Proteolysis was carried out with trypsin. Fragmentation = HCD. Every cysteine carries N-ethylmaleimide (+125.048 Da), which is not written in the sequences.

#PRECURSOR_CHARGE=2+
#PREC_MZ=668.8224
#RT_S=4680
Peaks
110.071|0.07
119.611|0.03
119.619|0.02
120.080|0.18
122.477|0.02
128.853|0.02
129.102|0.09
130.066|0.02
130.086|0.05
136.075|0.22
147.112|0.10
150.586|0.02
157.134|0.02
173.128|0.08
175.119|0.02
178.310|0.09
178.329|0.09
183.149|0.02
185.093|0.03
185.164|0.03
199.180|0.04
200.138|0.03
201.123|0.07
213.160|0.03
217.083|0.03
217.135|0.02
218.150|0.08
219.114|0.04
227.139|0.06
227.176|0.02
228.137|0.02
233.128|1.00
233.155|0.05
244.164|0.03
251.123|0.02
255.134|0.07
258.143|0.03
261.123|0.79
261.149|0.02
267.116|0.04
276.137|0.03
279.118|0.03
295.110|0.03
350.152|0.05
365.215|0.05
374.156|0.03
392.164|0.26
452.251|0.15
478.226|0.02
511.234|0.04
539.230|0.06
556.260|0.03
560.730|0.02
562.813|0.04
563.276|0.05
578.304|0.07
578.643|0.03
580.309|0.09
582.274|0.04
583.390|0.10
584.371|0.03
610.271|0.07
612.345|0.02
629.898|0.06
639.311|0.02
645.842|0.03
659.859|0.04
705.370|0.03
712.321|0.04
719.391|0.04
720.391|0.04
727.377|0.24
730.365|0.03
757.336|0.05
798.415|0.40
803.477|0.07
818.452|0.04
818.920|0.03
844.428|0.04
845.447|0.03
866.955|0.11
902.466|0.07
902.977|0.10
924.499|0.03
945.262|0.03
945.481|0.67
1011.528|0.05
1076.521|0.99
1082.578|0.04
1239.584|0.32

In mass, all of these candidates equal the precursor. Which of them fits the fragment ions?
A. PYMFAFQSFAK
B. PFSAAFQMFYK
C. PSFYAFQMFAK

A.

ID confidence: 0.99
Ions assigned:
immonium F: 120.08
y1-H2O: 129.10
y1-NH3: 130.09
immonium Y: 136.08
y1: 147.11
y2-H2O: 200.14
y2-NH3: 201.12
y2: 218.15
internal-FA: 219.11
a2: 233.13
internal-MF-CO: 251.12
b2: 261.12
internal-YM-CO: 267.12
internal-MF: 279.12
internal-YM: 295.11
internal-MFA: 350.15
y3: 365.22
b3-H2O: 374.16
b3: 392.16
y4: 452.25
a4: 511.23
b4: 539.23
y5-NH3: 563.28
y5: 580.31
a5: 582.27
b5: 610.27
y6: 727.38
b6: 757.34
y7: 798.42
y8: 945.48
y9: 1076.52
y10: 1239.58